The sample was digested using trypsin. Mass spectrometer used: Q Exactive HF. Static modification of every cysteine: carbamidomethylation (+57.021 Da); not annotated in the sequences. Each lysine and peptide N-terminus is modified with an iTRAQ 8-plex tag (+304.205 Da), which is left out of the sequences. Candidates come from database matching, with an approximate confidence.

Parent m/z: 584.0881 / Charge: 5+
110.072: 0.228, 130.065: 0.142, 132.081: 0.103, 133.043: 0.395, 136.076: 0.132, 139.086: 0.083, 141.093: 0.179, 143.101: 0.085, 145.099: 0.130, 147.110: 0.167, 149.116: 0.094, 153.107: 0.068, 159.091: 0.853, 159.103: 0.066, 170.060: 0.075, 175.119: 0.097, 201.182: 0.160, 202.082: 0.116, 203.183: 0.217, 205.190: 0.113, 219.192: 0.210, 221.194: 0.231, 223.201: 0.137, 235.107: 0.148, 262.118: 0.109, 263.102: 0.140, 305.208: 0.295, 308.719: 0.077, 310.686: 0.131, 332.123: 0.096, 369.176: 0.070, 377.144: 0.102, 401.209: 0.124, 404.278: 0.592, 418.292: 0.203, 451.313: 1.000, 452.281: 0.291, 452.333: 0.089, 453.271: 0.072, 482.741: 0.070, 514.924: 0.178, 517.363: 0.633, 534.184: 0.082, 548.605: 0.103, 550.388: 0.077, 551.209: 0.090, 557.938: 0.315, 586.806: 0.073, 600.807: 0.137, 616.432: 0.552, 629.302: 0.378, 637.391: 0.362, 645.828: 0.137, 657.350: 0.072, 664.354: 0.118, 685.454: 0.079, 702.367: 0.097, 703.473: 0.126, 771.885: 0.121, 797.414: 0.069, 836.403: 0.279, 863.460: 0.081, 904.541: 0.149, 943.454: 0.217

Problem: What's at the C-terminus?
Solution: K (lysine).

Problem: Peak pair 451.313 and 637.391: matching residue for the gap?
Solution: Gap: 186.078 | Match: tryptophan (W) | Residue mass: 186.079

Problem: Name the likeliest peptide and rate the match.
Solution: FPDHYVHLGGDEVDFSCWK
Estimated confidence: very strong
Alternative assignments: none in contention

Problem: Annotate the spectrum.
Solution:
451.313: y1
637.391: y2
797.414: y3
452.281: b1
664.354: b3
401.209: b4^2+
482.741: b5^2+
600.807: b7^2+
657.350: b8^2+
771.885: b11^2+
514.924: b11^3+
836.403: b12^2+
557.938: b12^3+
943.454: b14^2+
629.302: b14^3+
310.686: y2-NH3^2+
235.107: internal-FS
263.102: internal-DF
110.072: imm H
133.043: imm C(cam)
136.076: imm Y
159.091: imm W

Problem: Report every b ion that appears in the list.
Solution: b1, b3, b4, b5, b7, b8, b11, b12 and b14.